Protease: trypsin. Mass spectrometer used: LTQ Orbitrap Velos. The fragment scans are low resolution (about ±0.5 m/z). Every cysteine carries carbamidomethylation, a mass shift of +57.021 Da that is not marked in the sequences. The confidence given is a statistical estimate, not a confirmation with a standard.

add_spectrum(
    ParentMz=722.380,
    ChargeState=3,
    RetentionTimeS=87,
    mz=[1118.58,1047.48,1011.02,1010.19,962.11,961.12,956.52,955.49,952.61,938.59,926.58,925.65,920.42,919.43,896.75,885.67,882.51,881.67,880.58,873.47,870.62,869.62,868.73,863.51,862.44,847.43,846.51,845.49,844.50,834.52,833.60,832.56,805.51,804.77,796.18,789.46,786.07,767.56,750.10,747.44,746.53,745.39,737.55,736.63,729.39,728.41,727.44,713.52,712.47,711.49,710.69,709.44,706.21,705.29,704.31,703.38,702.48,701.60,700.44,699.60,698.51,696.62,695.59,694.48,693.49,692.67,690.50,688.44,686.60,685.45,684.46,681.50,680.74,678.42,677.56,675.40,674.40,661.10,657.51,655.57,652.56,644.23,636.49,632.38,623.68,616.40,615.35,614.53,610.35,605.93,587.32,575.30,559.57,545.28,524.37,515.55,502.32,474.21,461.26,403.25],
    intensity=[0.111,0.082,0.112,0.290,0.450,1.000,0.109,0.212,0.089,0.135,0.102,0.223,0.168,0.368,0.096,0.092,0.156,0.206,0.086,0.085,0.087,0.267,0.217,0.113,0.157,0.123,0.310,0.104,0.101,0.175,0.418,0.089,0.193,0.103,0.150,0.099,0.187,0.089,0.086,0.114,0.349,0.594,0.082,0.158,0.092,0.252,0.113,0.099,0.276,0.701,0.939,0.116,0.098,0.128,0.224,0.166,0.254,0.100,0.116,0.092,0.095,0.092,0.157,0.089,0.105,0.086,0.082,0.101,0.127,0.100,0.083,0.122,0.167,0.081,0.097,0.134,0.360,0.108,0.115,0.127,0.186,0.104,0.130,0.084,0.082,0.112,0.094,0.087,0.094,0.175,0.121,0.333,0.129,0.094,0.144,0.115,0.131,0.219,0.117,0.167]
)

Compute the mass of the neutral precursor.
2164.118 Da, calculated as (m/z − 1.00728) × 3.

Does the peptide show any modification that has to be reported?
No, none to report.

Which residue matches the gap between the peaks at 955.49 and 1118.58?
It works out to 163.09, which fits tyrosine (Y) (residue mass 163.06).

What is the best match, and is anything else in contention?
IGLNFSLPLYQGGMVNSQVK [0.99]

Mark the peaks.
y4 461.26
y10++ 524.37
b5 545.28
y5 575.30
y11++ 605.93
b6 632.38
b12++ 652.56
y6 674.40
y6 13C 675.40
y13++ 710.69
b7-H2O 727.44
b7-NH3 728.41
b7-NH3 13C 729.39
b7 745.39
y14++ 767.56
y8 862.44
y9 919.43
y9 13C 920.42
b9 955.49
b9 13C 956.52
b19++ 1010.19
y10 1047.48
b10 1118.58